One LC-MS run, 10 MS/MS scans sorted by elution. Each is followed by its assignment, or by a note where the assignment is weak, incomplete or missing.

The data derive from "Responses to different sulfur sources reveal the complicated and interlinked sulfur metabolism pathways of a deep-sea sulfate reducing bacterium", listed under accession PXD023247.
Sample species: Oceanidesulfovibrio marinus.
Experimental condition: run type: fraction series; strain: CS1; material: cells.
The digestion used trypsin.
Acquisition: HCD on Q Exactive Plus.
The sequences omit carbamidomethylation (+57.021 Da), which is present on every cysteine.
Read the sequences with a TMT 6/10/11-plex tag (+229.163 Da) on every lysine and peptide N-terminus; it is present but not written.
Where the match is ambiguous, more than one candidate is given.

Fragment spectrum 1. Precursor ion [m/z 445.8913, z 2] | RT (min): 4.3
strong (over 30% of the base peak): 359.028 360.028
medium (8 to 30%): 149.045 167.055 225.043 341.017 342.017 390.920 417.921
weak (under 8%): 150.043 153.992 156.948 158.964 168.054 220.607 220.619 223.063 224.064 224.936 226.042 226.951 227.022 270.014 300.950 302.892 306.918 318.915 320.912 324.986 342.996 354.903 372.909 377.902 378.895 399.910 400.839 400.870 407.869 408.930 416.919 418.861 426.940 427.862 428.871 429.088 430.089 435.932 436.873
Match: no confident match
Observed mass: 889.768 Da

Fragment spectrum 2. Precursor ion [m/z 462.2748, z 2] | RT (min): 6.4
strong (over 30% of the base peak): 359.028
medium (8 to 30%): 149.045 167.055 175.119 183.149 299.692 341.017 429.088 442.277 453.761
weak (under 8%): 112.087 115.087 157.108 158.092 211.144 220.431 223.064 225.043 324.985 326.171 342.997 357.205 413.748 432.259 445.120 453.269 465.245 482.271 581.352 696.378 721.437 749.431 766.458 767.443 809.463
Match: no peptide assigned
Observed mass: 922.535 Da

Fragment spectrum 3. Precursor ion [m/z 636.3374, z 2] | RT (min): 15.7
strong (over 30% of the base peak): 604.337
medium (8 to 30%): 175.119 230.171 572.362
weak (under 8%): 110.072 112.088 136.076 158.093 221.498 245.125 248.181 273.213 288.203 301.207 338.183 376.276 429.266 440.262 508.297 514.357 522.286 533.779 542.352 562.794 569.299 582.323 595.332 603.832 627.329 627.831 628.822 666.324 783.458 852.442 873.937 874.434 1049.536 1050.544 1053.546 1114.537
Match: AQLM[Oxidation]GTYSR
Conf.: 50%
Observed mass: 1270.660 Da
Explained peaks: [(112.088, "immonium R-17"), (136.076, "immonium Y"), (158.093, "y1-17"), (175.119, "y1"), (230.171, "cleaved tag"), (245.125, "y2-17"), (273.213, "a1"), (301.207, "b1"), (429.266, "b2"), (514.357, "a3"), (542.352, "b3"), (604.337, "p-64^2"), (627.329, "p-18^2"), (627.831, "p-17^2"), (666.324, "y6-64"), (783.458, "b6-64")]

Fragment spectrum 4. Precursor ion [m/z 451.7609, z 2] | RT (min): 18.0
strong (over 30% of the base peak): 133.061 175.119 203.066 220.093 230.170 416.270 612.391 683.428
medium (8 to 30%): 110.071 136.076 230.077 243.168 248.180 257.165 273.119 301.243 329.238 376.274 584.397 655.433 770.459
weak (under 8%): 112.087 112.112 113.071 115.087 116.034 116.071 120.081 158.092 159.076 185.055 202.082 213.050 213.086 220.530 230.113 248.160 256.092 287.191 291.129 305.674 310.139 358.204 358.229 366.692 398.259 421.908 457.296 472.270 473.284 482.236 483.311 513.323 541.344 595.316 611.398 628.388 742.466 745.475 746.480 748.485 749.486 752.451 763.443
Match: no confident match
Observed mass: 901.507 Da

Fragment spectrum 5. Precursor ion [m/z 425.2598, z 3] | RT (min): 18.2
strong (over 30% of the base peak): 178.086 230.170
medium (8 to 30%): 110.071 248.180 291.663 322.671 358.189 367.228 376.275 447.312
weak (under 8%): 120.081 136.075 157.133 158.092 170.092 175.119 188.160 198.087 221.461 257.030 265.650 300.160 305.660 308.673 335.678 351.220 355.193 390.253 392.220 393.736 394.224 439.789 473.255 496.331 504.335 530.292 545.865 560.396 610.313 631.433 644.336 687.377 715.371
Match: not identified
Observed mass: 1272.758 Da

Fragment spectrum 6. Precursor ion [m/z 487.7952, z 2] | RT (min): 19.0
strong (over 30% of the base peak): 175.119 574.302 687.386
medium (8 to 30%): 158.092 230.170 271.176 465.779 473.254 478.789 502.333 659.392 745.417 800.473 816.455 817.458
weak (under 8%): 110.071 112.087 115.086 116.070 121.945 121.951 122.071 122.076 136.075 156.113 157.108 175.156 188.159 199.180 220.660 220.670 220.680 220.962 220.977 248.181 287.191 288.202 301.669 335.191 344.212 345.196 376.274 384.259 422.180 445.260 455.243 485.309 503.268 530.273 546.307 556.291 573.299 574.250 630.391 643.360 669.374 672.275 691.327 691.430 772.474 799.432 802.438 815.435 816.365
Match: GGETLIR
Conf.: 85%
Calculated mass: 973.5759 Da; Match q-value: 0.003; Species: Oceanidesulfovibrio marinus; Observed mass: 973.576 Da
Explained peaks: [(112.087, "immonium R-17"), (157.108, "y1-18"), (158.092, "y1-17"), (175.119, "y1"), (230.170, "cleaved tag"), (271.176, "y2-17"), (287.191, "b1"), (288.202, "y2"), (344.212, "b2"), (384.259, "y3-17"), (445.260, "a3"), (455.243, "b3-18"), (473.254, "b3"), (478.789, "p-18^2"), (485.309, "y4-17"), (502.333, "y4"), (546.307, "a4"), (556.291, "b4-18"), (574.302, "b4"), (659.392, "a5"), (669.374, "b5-18"), (687.386, "b5"), (772.474, "a6"), (800.473, "b6")]

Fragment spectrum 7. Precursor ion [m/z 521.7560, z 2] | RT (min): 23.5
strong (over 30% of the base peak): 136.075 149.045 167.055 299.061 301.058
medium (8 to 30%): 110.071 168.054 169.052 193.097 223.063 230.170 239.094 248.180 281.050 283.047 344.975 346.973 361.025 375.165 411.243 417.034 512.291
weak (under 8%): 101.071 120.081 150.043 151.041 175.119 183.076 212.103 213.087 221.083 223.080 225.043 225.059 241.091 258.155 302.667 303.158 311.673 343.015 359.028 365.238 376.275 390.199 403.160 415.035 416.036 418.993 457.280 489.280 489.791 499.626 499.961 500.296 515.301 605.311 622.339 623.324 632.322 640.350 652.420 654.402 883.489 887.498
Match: unassigned
Observed mass: 1041.497 Da

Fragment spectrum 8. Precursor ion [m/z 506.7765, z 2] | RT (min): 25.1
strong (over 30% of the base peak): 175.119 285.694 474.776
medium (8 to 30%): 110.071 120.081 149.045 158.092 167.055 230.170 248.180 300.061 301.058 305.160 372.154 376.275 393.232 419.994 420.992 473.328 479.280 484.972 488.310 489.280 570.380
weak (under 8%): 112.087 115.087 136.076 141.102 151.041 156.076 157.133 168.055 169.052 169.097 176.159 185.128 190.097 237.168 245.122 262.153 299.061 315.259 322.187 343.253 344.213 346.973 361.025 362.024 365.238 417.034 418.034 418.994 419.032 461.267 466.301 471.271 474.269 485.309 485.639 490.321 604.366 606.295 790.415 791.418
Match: LFGGM[Oxidation]SR
Conf.: 75%
Observed mass: 1011.538 Da
Explained peaks: [(112.087, "immonium R-17"), (120.081, "immonium F"), (158.092, "y1-17"), (175.119, "y1"), (230.170, "cleaved tag"), (245.122, "y2-17"), (262.153, "y2"), (315.259, "a1"), (343.253, "b1"), (474.776, "p-64^2"), (490.321, "b2"), (604.366, "b4"), (606.295, "y6-64")]

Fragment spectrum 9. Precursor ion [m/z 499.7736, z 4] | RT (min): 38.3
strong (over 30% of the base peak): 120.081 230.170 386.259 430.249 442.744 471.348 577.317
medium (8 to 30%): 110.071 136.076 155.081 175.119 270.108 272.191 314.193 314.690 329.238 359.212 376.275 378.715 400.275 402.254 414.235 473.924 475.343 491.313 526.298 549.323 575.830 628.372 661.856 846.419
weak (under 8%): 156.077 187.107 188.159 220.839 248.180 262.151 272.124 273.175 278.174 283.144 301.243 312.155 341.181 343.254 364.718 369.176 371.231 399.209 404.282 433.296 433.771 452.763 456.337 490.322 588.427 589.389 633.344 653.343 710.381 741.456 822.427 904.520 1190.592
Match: none found
Observed mass: 1995.065 Da

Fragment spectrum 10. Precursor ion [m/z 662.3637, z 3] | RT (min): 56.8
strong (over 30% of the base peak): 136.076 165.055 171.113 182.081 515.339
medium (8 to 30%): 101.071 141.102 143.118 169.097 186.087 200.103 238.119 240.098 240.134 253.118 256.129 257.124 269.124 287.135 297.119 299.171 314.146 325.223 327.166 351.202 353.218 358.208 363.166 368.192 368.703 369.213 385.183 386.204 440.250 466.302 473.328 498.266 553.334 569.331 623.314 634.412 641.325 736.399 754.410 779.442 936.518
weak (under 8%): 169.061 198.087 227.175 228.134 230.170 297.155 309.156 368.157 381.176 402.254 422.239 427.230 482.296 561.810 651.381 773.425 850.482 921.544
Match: unidentified
Observed mass: 1984.069 Da